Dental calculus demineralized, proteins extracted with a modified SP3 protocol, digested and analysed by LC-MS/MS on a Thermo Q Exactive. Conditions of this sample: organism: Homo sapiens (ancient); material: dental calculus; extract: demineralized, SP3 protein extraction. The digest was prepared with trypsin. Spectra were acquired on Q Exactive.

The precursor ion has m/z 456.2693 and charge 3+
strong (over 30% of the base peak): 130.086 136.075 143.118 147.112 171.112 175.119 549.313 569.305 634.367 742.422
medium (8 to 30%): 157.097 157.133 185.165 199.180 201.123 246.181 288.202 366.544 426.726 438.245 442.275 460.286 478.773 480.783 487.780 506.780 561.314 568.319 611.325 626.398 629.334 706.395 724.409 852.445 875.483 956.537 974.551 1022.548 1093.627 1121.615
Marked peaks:
- 130.086: y1-NH3
- 147.112: y1
- 157.097: b2
- 246.181: y2
- 366.544: y10^3+
- 478.773: b10-H2O^2+
- 480.783: y9^2+
- 487.780: b10^2+
- 549.313: y10^2+
- 561.314: b11^2+
- 956.537: b10-H2O
- 974.551: b10
- 1093.627: a11
- 1121.615: b11
Possible sequences: {"VGLHARPAATFVK": 0.99}
Theoretical neutral mass: 1365.7881 Da | Precursor mass error: -1.5 ppm | Backbone bonds with an ion: 6 of 12 | Measured neutral mass: 1365.786 Da